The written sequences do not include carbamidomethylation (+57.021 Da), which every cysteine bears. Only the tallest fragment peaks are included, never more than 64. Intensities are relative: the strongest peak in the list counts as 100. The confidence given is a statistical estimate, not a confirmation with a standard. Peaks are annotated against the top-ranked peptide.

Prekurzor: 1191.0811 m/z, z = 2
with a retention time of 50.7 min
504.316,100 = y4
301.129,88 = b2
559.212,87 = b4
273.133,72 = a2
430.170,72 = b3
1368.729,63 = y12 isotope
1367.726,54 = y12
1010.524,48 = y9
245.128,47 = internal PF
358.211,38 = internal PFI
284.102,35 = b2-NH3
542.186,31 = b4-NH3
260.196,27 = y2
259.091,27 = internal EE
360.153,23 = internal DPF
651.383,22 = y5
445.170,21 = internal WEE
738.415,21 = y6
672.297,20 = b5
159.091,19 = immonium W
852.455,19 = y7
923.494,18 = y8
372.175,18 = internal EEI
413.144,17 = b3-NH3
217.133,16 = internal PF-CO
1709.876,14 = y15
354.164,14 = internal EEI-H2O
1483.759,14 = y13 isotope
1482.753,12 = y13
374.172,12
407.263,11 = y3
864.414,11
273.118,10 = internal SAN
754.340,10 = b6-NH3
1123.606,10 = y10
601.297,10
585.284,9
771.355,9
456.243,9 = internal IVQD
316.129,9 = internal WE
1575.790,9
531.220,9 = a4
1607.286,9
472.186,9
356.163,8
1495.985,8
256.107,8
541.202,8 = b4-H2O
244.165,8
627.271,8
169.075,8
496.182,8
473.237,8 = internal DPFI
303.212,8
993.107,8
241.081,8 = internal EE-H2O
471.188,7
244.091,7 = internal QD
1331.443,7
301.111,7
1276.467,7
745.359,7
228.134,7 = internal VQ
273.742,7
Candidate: NWEEIVQDPFISANSFPFLK - 99%
Mods: none; Monoisotopic mass: 2380.1739 Da; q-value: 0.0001; Protein: Novel STAND NTPase 3 domain-containing protein (Fjoh_3532, A5FE28); Location: 574-593; Neutral mass: 2380.148 Da; Order not fixed by the main ion series: N1-W2, V6-Q7, P9-F10, L19-K20

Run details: Species: Flavobacterium johnsoniae UW101. Conditions of this sample: strain: UW101; material: soluble fraction; extract: SDS-PAGE gel bands, trypsin digest. For digestion, trypsin was used. Which instrument? Orbitrap Fusion Lumos.